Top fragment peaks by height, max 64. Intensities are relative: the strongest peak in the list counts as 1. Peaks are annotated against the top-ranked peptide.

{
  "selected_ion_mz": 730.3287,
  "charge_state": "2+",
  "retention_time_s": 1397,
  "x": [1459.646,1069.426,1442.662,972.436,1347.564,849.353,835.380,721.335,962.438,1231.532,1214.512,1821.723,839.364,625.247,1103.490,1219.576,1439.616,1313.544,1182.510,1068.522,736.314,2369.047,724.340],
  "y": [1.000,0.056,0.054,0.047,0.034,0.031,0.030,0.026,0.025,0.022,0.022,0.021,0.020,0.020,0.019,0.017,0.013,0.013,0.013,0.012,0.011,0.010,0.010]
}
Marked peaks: 721.34 -> precursor-H2O(2+); 724.34 -> b6; 736.31 -> y6; 835.38 -> y7; 839.36 -> b7; 972.44 -> y8; 1069.43 -> b9; 1103.49 -> y9; 1182.51 -> b10; 1214.51 -> y10-NH3; 1231.53 -> y10; 1313.54 -> b11; 1459.65 -> precursor
Peptide call: LDQMHVDDDIMK, probability 0.99
Elemental formula: C60H98N16O22S2
Calculated monoisotopic mass: 1458.6483 Da
Precursor mass error: -3.7 ppm
Bond coverage: 9 of 11
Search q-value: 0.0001
Source protein: CRAL-TRIO domain-containing protein (PDIGIT_LOCUS11619, A0A9W4UM46)
Taxon: Periconia digitata
Observed mass: 1458.643 Da
Order taken from the database: L1-D2

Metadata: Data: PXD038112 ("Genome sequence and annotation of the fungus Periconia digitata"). Sampled organism(s): Periconia digitata. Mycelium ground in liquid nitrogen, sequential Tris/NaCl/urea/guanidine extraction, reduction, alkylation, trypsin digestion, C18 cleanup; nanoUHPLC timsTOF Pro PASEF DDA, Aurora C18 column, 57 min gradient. Experimental condition: strain: Y3 (CNCM I-4278); material: mycelium. Protein cleavage by trypsin. The mass spectrometer was timsTOF Pro.